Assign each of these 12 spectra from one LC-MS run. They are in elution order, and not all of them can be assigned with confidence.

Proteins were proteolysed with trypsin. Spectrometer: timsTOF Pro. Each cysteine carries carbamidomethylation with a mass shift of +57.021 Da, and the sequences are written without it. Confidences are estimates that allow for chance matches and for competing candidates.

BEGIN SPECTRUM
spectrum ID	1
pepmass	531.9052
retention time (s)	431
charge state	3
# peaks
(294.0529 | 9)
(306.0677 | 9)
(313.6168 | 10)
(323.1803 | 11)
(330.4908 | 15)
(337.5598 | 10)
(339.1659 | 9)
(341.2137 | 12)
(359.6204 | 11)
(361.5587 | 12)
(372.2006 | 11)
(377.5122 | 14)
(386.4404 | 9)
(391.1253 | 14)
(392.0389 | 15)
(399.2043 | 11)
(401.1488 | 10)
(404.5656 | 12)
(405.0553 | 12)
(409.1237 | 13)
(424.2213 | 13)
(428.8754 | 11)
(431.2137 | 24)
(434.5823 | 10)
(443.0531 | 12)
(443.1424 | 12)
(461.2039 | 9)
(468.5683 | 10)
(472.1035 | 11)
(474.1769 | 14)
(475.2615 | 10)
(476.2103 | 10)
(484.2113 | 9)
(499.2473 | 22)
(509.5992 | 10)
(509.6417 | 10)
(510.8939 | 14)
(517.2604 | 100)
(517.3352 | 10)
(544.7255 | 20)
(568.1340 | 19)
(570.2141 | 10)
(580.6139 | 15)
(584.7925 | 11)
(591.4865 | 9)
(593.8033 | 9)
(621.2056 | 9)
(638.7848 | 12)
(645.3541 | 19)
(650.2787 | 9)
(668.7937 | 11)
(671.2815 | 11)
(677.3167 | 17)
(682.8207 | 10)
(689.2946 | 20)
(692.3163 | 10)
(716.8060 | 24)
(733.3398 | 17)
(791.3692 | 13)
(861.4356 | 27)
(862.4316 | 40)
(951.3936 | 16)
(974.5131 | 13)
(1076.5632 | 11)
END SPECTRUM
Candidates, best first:
  NDCETLTDKPTDGK	probable
PTMs: only the fixed ones | Protein match: Complement component C9 (c9, A0A6P6K562) | Neutral mass: 1592.694 Da | Order taken from the database: N1-D2, C3-T5, T7-D8, P10-K14
Assigned peaks: 323.1803 [y6++] | 391.1253 [int. CET] | 431.2137 [y8++] | 499.2473 [y5-H2O] | 517.2604 [y5] | 593.8033 [y11-H2O++] | 645.3541 [y6] | 682.8207 [y12++] | 861.4356 [y8] | 974.5131 [y9]

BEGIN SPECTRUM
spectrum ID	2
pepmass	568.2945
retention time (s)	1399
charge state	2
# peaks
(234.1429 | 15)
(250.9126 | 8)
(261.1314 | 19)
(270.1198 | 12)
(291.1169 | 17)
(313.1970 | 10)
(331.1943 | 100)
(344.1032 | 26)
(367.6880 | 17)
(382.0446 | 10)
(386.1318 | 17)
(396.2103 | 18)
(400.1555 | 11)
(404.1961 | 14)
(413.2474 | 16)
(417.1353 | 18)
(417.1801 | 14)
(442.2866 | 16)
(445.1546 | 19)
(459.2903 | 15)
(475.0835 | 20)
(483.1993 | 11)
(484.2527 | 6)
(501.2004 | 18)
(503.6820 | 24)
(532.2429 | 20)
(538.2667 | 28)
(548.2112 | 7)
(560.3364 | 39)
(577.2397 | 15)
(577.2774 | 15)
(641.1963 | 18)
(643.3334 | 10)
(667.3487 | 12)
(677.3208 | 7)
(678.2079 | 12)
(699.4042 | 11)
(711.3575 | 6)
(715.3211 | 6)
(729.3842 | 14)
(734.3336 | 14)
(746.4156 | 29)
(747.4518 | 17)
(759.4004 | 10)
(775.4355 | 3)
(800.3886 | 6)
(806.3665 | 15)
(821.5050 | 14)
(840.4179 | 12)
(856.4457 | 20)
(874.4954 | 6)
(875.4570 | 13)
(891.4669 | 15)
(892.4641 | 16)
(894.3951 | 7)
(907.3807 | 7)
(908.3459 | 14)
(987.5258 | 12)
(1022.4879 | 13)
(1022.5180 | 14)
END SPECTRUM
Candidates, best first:
  LM[+15.9949]EWTKPSK	uncertain
  IM[+15.9949]EWTKPSK	uncertain
Mass alone cannot separate the I and L versions.
Neutral mass: 1134.574 Da
Assigned peaks, assuming the first: 234.1429 [y2] | 331.1943 [y3] | 459.2903 [y4] | 560.3364 [y5] | 729.3842 [y6-NH3] | 746.4156 [y6] | 875.4570 [y7] | 1022.4879 [y8]

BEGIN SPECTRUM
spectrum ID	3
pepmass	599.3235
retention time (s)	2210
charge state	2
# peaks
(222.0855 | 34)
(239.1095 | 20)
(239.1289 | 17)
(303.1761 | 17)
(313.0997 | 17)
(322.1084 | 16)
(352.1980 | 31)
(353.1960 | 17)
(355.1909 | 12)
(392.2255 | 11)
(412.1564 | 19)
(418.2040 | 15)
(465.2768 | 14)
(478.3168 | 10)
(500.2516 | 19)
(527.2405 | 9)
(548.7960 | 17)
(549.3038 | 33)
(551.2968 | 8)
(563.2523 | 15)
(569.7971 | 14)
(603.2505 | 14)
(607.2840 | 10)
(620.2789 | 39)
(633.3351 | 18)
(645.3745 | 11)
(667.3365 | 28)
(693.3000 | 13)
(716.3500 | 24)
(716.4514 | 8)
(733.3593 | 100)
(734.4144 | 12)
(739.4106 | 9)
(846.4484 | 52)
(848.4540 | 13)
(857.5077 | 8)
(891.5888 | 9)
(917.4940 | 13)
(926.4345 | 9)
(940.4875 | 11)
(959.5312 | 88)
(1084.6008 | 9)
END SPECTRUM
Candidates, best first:
  THLLLMADGAR	secure
PTMs: none | Protein match: Endoplasmic reticulum resident protein 27 (erp27, A0A6P6P5Y3) | Neutral mass: 1196.632 Da | Order taken from the database: M6-A7, G9-R11
Assigned peaks: 239.1095 [b2] | 303.1761 [y3] | 352.1980 [b3] | 418.2040 [y4] | 465.2768 [b4] | 548.7960 [y10++] | 603.2505 [y6-NH3] | 620.2789 [y6] | 716.3500 [y7-NH3] | 733.3593 [y7] | 846.4484 [y8] | 959.5312 [y9]

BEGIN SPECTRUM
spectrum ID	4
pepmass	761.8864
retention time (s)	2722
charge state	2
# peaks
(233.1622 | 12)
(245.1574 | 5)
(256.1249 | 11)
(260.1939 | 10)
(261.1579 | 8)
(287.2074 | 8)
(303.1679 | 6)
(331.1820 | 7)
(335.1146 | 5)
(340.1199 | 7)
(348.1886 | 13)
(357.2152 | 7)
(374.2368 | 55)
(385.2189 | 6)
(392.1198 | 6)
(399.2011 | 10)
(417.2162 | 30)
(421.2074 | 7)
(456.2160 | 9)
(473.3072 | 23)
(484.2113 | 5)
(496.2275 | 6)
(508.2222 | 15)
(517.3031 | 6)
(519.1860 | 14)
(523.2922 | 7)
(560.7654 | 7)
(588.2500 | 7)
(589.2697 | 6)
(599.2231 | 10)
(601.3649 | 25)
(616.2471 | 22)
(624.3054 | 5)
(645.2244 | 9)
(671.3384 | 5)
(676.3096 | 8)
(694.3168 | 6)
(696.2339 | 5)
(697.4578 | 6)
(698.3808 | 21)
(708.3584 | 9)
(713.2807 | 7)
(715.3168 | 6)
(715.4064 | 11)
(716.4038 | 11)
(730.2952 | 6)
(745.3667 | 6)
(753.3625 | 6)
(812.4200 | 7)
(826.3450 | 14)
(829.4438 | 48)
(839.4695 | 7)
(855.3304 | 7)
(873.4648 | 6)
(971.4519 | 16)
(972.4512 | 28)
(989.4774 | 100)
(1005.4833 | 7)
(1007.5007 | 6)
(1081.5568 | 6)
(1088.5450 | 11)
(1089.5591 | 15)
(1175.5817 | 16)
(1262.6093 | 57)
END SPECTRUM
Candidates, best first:
  FLSSVCNNQVNLK	secure
PTMs: only the fixed ones | Protein match: Vitamin D-binding protein (LOC113091267, A0A6P6NUH6) | Neutral mass: 1521.758 Da | Order taken from the database: F1-L2, L12-K13
Assigned peaks: 233.1622 [a2] | 260.1939 [y2] | 261.1579 [b2] | 348.1886 [b3] | 357.2152 [y3-NH3] | 374.2368 [y3] | 417.2162 [b4-H2O] | 456.2160 [int. NNQV] | 473.3072 [y4] | 601.3649 [y5] | 676.3096 [b6-H2O] | 694.3168 [b6] | 698.3808 [y6-NH3] | 715.4064 [y6] | 753.3625 [parent-NH3++] | 812.4200 [y7-NH3] | 829.4438 [y7] | 972.4512 [y8-NH3] | 989.4774 [y8] | 1088.5450 [y9] | 1175.5817 [y10] | 1262.6093 [y11]

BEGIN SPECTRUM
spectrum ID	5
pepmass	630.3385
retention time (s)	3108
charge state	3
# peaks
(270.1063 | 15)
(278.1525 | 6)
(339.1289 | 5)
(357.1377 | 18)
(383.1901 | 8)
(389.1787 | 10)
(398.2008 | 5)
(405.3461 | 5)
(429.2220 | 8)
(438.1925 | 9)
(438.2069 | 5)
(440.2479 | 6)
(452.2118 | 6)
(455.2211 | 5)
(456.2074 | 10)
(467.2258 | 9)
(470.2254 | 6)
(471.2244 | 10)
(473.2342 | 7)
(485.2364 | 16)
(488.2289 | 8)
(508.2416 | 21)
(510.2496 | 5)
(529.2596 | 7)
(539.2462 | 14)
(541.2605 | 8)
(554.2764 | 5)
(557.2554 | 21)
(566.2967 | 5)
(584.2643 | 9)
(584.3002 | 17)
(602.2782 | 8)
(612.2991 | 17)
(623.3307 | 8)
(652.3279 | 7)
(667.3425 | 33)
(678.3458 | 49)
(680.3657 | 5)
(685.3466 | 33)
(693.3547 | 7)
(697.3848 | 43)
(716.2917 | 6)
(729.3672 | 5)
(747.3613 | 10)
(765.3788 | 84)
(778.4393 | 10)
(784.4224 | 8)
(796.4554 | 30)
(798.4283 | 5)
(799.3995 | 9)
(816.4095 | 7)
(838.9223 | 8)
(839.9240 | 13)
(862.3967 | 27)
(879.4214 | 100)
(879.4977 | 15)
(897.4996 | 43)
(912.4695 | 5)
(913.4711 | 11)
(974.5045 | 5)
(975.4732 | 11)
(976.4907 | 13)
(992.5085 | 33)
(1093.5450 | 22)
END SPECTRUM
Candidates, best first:
  LVKPGDSVTLNSGLTEMK	secure
PTMs: none | Neutral mass: 1887.994 Da | Order taken from the database: L1-V2, K3-S7, G13-L14, T15-E16, M17-K18
Assigned peaks: 270.1063 [int. PGD] | 278.1525 [y2] | 357.1377 [int. PGDS] | 383.1901 [y7++] | 398.2008 [int. KPGD] | 440.2479 [b9-H2O++] | 456.2074 [int. PGDSV] | 508.2416 [y4] | 557.2554 [int. PGDSVT] | 678.3458 [y6] | 697.3848 [b7] | 747.3613 [y7-H2O] | 765.3788 [y7] | 778.4393 [b8-H2O] | 796.4554 [b8] | 838.9223 [y16++] | 862.3967 [y8-NH3] | 879.4214 [y8] | 879.4977 [b9-H2O] | 897.4996 [b9] | 975.4732 [y9-NH3] | 992.5085 [y9] | 1093.5450 [y10]

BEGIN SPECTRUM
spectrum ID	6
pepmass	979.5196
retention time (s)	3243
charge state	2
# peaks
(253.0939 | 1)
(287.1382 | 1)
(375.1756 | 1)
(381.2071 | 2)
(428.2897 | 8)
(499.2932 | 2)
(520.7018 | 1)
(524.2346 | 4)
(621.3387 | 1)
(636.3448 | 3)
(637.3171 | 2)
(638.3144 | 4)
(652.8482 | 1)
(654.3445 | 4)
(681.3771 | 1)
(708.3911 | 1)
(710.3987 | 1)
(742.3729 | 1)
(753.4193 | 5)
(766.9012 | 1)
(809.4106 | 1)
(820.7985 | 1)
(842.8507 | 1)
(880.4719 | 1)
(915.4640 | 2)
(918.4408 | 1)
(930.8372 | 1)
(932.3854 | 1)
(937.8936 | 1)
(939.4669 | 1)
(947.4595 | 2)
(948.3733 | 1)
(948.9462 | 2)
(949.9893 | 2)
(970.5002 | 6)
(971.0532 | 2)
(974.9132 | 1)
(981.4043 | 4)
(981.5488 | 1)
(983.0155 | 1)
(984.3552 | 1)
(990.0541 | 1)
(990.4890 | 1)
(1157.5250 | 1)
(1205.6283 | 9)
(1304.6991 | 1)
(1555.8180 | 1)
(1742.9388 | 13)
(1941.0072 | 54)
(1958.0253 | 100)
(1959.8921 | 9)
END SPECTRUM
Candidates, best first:
  QSPIDIVPTQAQHDPALK	probable
PTMs: none | Protein match: Carbonic anhydrase (cahz, A0A6P6JPF3) | Neutral mass: 1957.025 Da | Order taken from the database: Q1-S2, P3-I4, D5-I6, P8-D14, P15-K18
Assigned peaks: 428.2897 [y4] | 524.2346 [b5-NH3] | 636.3448 [b6-H2O] | 637.3171 [b6-NH3] | 652.8482 [y12++] | 654.3445 [b6] | 753.4193 [b7] | 766.9012 [y14++] | 970.5002 [parent-H2O++] | 990.4890 [y9-NH3] | 1205.6283 [y11] | 1304.6991 [y12] | 1742.9388 [y16] | 1958.0253 [parent]

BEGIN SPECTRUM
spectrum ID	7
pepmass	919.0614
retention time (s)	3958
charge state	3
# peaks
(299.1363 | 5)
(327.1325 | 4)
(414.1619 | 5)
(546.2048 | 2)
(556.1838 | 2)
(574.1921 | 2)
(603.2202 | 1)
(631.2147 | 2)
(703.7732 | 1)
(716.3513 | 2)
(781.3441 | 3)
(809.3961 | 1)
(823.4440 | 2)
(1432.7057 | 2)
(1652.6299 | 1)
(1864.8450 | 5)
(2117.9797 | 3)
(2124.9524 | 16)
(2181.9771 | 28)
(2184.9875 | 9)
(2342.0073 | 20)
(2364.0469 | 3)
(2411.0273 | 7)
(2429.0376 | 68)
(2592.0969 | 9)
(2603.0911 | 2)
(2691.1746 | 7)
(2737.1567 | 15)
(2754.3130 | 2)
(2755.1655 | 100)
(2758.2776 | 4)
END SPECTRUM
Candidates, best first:
  YYSCGPYSCWGVNHNDQIFIM[+15.9949]K	probable
PTMs: oxidation on M21 | Neutral mass: 2754.162 Da | Order taken from the database: P6-Y7, S8-C9, G11-K22
Assigned peaks: 299.1363 [a2] | 327.1325 [b2] | 414.1619 [b3] | 556.1838 [b4-H2O] | 574.1921 [b4] | 603.2202 [a5] | 631.2147 [b5] | 716.3513 [y12++] | 781.3441 [y19+++] | 809.3961 [y13++] | 1864.8450 [y15] | 2117.9797 [y18-CH4SO] | 2124.9524 [y17] | 2181.9771 [y18] | 2342.0073 [y19] | 2411.0273 [y20-H2O] | 2429.0376 [y20] | 2592.0969 [y21] | 2755.1655 [parent]

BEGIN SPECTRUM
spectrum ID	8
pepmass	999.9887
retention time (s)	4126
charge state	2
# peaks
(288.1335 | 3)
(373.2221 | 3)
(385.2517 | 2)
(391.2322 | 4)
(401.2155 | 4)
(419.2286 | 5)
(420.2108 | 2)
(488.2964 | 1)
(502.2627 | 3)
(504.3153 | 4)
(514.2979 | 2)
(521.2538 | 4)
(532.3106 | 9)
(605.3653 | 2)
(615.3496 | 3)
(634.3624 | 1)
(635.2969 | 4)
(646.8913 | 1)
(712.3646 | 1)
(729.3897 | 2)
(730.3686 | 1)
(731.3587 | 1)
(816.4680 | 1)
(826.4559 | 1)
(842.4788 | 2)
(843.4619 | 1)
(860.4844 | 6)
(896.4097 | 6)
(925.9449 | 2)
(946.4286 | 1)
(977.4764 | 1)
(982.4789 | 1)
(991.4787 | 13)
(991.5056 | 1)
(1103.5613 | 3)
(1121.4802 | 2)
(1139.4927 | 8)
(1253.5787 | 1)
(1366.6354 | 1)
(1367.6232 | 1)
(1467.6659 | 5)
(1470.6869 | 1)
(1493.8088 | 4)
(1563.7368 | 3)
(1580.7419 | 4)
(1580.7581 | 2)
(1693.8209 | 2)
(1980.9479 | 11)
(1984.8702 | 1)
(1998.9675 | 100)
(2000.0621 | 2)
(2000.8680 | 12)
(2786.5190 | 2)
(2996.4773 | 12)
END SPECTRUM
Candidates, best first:
  FGTIITNINENFNTGESK	secure
PTMs: none | Protein match: Complement C1q subcomponent subunit C (c1qc, A0A6P6M244) | Neutral mass: 1997.963 Da | Order taken from the database: F1-T3, N7-I8, N9-E10, N11-F12, G15-K18
Assigned peaks: 288.1335 [b3-H2O] | 391.2322 [a4] | 401.2155 [b4-H2O] | 419.2286 [b4] | 420.2108 [y4] | 504.3153 [a5] | 514.2979 [b5-H2O] | 521.2538 [y5] | 532.3106 [b5] | 615.3496 [b6-H2O] | 635.2969 [y6] | 729.3897 [b7-H2O] | 730.3686 [b7-NH3] | 842.4788 [b8-H2O] | 843.4619 [b8-NH3] | 860.4844 [b8] | 896.4097 [y8] | 991.4787 [parent-NH3++] | 1103.5613 [b10] | 1121.4802 [y10-H2O] | 1139.4927 [y10] | 1366.6354 [y12] | 1467.6659 [y13] | 1563.7368 [y14-NH3] | 1580.7581 [y14] | 1693.8209 [y15] | 1998.9675 [parent]

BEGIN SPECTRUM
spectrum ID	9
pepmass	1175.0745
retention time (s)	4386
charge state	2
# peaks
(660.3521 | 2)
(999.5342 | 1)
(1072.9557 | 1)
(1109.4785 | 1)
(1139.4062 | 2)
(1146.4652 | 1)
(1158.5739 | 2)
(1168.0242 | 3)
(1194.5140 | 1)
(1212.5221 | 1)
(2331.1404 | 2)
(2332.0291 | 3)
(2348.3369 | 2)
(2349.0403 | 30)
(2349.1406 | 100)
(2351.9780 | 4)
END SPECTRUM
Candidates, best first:
  DLKSEDFELICPELPDTTVK	uncertain
Neutral mass: 2348.134 Da
Assigned peaks: 660.3521 [y6] | 999.5342 [y9] | 2349.1406 [parent]

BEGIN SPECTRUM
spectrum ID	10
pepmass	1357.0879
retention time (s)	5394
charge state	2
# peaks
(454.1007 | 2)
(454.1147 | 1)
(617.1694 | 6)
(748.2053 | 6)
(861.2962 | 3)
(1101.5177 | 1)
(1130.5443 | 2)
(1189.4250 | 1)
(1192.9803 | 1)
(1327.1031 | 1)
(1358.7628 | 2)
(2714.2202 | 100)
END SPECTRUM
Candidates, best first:
  TLVELPQGNGDDTALNDVIMYCCD	uncertain
Neutral mass: 2712.161 Da
Assigned peaks: 454.1007 [y3] | 617.1694 [y4] | 748.2053 [y5] | 861.2962 [y6] | 1189.4250 [y9]

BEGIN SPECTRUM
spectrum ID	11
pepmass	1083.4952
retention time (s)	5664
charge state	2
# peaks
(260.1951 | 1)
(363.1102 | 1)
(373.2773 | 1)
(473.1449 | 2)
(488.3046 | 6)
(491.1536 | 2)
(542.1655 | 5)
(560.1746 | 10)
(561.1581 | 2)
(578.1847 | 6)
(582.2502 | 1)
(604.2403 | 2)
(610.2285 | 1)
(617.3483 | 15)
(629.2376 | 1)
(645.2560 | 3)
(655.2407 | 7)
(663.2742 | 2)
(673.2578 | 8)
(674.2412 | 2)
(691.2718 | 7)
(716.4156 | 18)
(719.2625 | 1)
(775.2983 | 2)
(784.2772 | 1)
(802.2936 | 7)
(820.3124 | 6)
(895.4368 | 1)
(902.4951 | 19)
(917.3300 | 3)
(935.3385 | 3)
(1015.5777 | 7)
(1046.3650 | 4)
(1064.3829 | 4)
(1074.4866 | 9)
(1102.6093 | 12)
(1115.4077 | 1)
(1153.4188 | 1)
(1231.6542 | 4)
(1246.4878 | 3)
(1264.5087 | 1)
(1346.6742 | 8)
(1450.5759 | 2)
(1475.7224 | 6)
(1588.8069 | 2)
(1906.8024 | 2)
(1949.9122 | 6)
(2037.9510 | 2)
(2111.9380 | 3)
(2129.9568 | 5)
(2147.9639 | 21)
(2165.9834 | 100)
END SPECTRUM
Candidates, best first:
  ESCNSLEDESLWVEDLLK	secure
PTMs: only the fixed ones | Neutral mass: 2164.976 Da | Order taken from the database: E1-S2, L17-K18
Assigned peaks: 260.1951 [y2] | 373.2773 [y3] | 473.1449 [b4-H2O] | 488.3046 [y4] | 491.1536 [b4] | 560.1746 [b5-H2O] | 561.1581 [b5-NH3] | 578.1847 [b5] | 617.3483 [y5] | 663.2742 [a6] | 673.2578 [b6-H2O] | 674.2412 [b6-NH3] | 691.2718 [b6] | 716.4156 [y6] | 802.2936 [b7-H2O] | 820.3124 [b7] | 895.4368 [y15++] | 902.4951 [y7] | 917.3300 [b8-H2O] | 935.3385 [b8] | 1015.5777 [y8] | 1046.3650 [b9-H2O] | 1064.3829 [b9] | 1074.4866 [parent-H2O++] | 1102.6093 [y9] | 1231.6542 [y10] | 1246.4878 [b11-H2O] | 1346.6742 [y11] | 1450.5759 [b12] | 1475.7224 [y12] | 1588.8069 [y13] | 1906.8024 [b16] | 1949.9122 [y16] | 2165.9834 [parent]

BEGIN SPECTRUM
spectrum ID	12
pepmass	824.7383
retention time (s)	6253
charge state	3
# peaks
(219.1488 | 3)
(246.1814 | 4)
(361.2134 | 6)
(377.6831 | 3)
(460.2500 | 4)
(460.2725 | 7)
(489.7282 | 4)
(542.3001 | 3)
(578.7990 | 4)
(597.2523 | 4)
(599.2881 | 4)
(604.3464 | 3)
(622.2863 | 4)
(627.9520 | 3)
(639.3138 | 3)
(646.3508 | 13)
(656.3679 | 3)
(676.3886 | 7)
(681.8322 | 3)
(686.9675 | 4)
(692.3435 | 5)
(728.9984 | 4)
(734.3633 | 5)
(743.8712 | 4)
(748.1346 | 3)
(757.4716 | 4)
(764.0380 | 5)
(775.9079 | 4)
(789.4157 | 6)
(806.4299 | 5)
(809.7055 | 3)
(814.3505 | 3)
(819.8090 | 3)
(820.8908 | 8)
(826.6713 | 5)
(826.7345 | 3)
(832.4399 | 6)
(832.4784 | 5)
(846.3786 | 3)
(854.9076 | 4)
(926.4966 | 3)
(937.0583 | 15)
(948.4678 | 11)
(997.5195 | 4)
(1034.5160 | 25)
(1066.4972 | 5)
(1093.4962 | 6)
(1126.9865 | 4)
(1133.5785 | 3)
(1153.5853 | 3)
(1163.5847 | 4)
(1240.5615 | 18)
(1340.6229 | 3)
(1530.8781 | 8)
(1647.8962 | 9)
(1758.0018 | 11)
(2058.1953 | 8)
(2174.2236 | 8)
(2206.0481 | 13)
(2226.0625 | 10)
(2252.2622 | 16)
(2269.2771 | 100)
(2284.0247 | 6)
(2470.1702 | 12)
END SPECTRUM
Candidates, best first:
  FVAYYHVGSSEVVSDSVWVDVK	probable
PTMs: none | Neutral mass: 2471.193 Da | Order taken from the database: F1-V2, A3-E11, S14-D15, S16-V17, V21-K22
Assigned peaks: 219.1488 [a2] | 246.1814 [y2] | 361.2134 [y3] | 460.2725 [y4] | 646.3508 [y5] | 820.8908 [b15++] | 832.4399 [y7] | 1034.5160 [y9] | 1093.4962 [b10-H2O] | 1133.5785 [y10] | 1240.5615 [b11] | 2226.0625 [y20]